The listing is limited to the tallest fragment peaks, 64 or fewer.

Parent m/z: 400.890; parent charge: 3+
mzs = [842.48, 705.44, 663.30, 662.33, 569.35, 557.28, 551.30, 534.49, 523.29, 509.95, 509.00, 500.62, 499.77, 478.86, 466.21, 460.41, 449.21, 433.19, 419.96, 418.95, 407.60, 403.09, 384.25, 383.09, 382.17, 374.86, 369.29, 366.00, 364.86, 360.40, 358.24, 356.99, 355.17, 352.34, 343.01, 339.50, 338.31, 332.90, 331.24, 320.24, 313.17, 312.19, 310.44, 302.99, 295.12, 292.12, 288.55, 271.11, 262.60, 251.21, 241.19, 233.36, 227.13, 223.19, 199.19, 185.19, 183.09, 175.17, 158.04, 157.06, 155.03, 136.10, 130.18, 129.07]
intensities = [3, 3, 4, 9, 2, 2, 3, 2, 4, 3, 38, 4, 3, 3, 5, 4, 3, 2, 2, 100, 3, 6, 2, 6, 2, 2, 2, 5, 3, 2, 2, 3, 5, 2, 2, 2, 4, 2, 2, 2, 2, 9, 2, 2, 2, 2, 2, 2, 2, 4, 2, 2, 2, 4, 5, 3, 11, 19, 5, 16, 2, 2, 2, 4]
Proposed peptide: SPPTRPVPGHR
Confidence in the match: 0.99
Elemental formula: C52H85N19O14
Theoretical neutral mass: 1199.6523 Da
Explained intensity: 33%
Backbone bonds with an ion: 9 of 10
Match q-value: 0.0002
Neutral mass: 1199.648 Da
Residues the ladder does not order: P6-V7
Peak identities: a2+ or y1-H2O+ = 157.06, y1+ = 175.17, y2-NH3+ = 295.12, y2+ = 312.19, y3+ = 369.29, b4+ = 383.09, b4+ isotope = 384.25, y4-NH3+ = 449.21, y8++ = 460.41, y4+ = 466.21, y9++ = 509.00, y10++ = 557.28, y6+ = 662.33, y6+ isotope = 663.30

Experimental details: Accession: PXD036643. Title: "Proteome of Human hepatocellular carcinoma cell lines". Organism of origin: Homo sapiens. Sample conditions: run type: fraction series; strain: HCCLM3; material: cultured cells; health: hepatocellular carcinoma; medium: DMEM with 10% fetal bovine serum; extract: whole-cell lysate tryptic peptides, high-pH reversed-phase fractionated; fraction: 4. Protein digestion was performed with trypsin. Fragment spectra were generated by HCD and measured on Q Exactive HF. Expect fragment mass errors of up to 0.5 m/z.